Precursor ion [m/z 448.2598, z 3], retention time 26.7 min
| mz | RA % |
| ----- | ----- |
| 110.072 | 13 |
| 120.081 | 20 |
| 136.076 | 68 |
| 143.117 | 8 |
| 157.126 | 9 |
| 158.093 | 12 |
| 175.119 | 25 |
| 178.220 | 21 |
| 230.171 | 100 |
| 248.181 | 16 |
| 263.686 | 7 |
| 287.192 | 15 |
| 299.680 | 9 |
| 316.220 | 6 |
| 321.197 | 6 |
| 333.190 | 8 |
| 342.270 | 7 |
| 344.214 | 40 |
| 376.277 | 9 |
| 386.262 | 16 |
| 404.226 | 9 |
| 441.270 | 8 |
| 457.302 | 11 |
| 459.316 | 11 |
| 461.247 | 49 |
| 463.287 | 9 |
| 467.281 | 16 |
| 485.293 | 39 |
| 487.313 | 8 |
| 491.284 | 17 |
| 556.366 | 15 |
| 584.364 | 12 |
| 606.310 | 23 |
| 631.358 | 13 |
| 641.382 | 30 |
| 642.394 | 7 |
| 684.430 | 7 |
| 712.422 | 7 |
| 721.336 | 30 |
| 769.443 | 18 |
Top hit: [TMT6plex]-GPTVGAGLGAGTR 99%
Mods: a TMT 6/10/11-plex tag on the N-terminus; Molecular formula: C54[13C]4H100N17[15N]O18; Calculated monoisotopic mass: 1341.7568 Da; Error: +0.6 ppm; Intensity explained: 51%; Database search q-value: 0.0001; From protein: Fat storage-inducing transmembrane protein 1 (Fitm1, Q91V79); Species: Mus musculus; Residues whose order the peaks leave open: P2-T3, G11-T12
Identified fragments: 158.09 y(1)-NH3, 175.12 y(1), 230.17 whole tag, 287.19 b(1), 333.19 y(3), 404.23 y(4), 457.30 a(3), 461.25 y(5), 467.28 b(3)-H2O, 485.29 b(3), 556.37 a(4), 584.36 b(4), 631.36 y(7), 641.38 b(5), 684.43 a(6), 712.42 b(6), 769.44 b(7)

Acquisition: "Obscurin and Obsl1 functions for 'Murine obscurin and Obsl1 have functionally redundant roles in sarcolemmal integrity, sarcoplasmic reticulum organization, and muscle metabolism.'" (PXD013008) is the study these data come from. Sampled organism(s): Mus musculus. Conditions of this sample: run type: fraction series; material: soleus muscle. Digestion protease: trypsin. These are HCD spectra acquired on LTQ Orbitrap Elite.